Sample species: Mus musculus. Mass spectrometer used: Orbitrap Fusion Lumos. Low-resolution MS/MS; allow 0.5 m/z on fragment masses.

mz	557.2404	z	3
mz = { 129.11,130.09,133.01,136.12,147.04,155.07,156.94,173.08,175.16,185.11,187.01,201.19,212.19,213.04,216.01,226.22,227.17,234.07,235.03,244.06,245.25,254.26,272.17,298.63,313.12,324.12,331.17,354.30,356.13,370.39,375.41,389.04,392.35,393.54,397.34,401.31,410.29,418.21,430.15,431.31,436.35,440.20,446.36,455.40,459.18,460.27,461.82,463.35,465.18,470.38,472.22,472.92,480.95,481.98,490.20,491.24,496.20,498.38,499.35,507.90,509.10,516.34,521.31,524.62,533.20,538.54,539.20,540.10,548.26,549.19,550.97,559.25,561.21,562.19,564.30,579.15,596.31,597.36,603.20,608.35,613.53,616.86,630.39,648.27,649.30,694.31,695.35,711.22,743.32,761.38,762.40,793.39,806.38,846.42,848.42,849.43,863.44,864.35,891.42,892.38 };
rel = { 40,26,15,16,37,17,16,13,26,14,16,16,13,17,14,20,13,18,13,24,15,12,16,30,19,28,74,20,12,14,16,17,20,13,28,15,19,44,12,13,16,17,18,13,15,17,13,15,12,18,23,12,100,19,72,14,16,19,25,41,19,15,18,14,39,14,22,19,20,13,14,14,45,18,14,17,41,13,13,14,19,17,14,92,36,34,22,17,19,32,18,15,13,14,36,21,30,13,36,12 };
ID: RS[+79.9663]PSADQSLDDSPSK, 95%
Modifications: phosphorylation on S2
Calculated mass: 1668.6992 Da
Mass error: +0.1 ppm
Bonds covered: 11 of 14
Source protein: Potassium voltage-gated channel subfamily KQT member 2 (Kcnq2, Q9Z351)
Species: Mus musculus
Neutral mass: 1668.699 Da
Order not fixed by the main ion series: R1-S2, P3-A5
Marked peaks:
| m/z | ion |
|---|---|
| 129.11 | a1 or y1-H2O |
| 147.04 | y1 |
| 234.07 | y2 |
| 298.63 | b6-H3PO4++ |
| 324.12 | b2 |
| 331.17 | y3 |
| 418.21 | y4 |
| 455.40 | b8++ |
| 490.20 | b4-H2O |
| 491.24 | b4-H2O isotope |
| 533.20 | y5 |
| 561.21 | b5-H2O |
| 579.15 | b5 |
| 596.31 | b6-H3PO4 |
| 597.36 | b6-H3PO4 isotope |
| 648.27 | y6 |
| 649.30 | y6 isotope |
| 694.31 | b6 |
| 761.38 | y7 |
| 848.42 | y8 |
| 849.43 | y8 isotope |